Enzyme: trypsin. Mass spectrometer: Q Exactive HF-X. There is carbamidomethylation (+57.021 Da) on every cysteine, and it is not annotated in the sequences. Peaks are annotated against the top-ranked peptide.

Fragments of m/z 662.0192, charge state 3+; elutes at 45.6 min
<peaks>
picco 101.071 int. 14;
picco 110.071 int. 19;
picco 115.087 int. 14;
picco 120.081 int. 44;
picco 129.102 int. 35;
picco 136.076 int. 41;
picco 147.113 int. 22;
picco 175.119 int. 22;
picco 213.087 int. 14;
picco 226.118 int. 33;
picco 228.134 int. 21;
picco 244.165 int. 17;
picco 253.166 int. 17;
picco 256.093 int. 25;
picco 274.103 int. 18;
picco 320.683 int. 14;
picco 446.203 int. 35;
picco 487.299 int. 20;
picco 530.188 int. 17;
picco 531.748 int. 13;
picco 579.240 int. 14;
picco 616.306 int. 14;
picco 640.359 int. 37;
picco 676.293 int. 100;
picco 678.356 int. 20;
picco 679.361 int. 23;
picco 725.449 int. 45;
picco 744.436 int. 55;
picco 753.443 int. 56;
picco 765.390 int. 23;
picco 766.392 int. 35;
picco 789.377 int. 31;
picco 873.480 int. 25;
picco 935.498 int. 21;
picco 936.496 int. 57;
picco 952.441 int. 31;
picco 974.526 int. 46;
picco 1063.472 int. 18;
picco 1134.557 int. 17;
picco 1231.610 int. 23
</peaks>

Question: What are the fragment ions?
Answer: 175.119 -> y1+ +R, 487.299 -> y4+ +QAL, 744.436 -> y7+ +GSI, 873.480 -> y8+ +E, 974.526 -> y9+ +T, 1134.557 -> y10+ +C, 1231.610 -> y11+ +P, 616.306 -> y11++, 640.359 -> b5+, 320.683 -> b5++, 753.443 -> b6+ +L, 253.166 -> b2-NH3+, 725.449 -> a6+, 256.093 -> EGS-H2O internal, 274.103 -> EGS internal, 101.071 -> immonium Q

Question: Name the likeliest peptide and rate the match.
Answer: IRPICLPCTEGSIQALR, probability 99%

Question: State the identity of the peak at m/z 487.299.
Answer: m/z 487.299 is due to y4+, that is, the last 4 residues (QALR), charge 1+.

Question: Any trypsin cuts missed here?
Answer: No.

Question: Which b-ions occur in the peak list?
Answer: b5 and b6.